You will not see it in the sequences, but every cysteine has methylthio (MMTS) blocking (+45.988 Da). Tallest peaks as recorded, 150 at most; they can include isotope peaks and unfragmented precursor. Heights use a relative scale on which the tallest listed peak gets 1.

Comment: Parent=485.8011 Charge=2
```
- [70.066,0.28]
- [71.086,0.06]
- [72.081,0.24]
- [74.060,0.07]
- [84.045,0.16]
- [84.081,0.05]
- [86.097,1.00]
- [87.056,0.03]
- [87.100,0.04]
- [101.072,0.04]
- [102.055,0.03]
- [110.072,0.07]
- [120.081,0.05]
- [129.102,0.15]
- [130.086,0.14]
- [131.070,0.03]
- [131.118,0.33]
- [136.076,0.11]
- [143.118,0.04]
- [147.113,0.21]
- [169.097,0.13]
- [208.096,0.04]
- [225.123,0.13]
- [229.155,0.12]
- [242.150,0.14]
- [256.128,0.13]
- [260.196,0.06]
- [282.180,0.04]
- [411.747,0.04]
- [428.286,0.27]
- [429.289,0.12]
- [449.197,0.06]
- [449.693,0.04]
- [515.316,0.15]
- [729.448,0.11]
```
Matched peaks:
| m/z | ion |
|---|---|
| 147.113 | y1 +K |
| 260.196 | y2 +L |
| 428.286 | y4 +PA |
| 515.316 | y5 +S |
| 729.448 | y7 +TL |
| 242.150 | b2 +LQ |
| 129.102 | y1-H2O |
| 130.086 | y1-NH3 |
| 225.123 | b2-NH3 |
| 169.097 | int. PA |
| 256.128 | int. SPA |
| 282.180 | int. PAL |
| 70.066 | immonium P |
| 74.060 | immonium T |
| 84.045 | immonium Q-NH3 |
| 84.081 | immonium K-NH3 |
| 86.097 | immonium L/I |
| 101.072 | immonium Q |
| 87.100 | immonium L/I M+1 |
| 429.289 | y4 M+1 |
Proposed sequence: LQTLSPALK
Probability: 99%
Mods: none
Elemental formula: C44H79N11O13
Intensity explained: 73%
Taxon: Homo sapiens
Measured neutral mass: 969.588 Da

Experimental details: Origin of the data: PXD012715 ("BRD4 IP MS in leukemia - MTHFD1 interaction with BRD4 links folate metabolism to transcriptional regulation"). Organism(s): Homo sapiens. Experimental condition: strain: MV4-11; material: nuclear extract of leukemia cells; treatment: anti-BRD4 pull-down; extract: BRD4 immunopurification, on-bead digest. Digest: trypsin. Fragmentation: HCD; instrument: Q Exactive.